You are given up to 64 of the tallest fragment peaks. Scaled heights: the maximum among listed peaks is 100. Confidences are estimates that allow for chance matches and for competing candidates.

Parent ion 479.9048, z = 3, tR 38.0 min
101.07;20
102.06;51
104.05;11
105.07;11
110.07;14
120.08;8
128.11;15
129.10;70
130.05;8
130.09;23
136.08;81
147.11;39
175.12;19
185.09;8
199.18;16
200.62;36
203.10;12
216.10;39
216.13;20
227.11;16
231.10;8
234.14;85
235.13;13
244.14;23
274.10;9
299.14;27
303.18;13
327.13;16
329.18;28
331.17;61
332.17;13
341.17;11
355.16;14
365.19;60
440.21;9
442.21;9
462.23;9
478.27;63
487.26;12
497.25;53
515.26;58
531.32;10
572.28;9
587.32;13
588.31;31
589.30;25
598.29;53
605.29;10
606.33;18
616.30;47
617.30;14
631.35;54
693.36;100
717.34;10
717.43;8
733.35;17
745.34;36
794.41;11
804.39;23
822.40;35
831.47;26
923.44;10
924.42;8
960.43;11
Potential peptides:
  SRSPSTESQLMSK (prob. 0.99)
PTMs: none
Monoisotopic mass: 1436.6929 Da
Error: -0.3 ppm
Share of listed intensity explained: 69%
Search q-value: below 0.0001
Protein match: Beta-adducin (Add2, Q9QYB8)
Measured neutral mass: 1436.693 Da
Order not fixed by the main ion series: S1-R2, P4-S5
Fragment matches:
101.07 immonium Q
102.06 immonium E
104.05 immonium M
129.10 y1-H2O
130.09 y1-NH3
147.11 y1
185.09 SP internal
203.10 TE-CO internal
216.10 SQ internal
216.13 y2-H2O
227.11 b2-NH3
231.10 TE internal
234.14 y2
244.14 b2
303.18 a3
329.18 SQL internal
331.17 b3
365.19 y3
462.23 y8++
478.27 y4
487.26 a5
497.25 b5-H2O
515.26 b5
588.31 y5-H2O
589.30 y5-NH3
598.29 b6-H2O
606.33 y5
616.30 b6
693.36 y6
745.34 b7
804.39 y7-H2O
822.40 y7
923.44 y8
960.43 b9

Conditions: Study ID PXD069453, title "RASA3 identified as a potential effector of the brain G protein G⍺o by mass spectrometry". Material from Mus musculus was analysed. Sample details: material: whole brain lysate immunoprecipitate; treatment: control IgG IP; extract: gel plug in-gel tryptic digest. Proteolysis: trypsin. Mass spectrometer: Q Exactive Plus.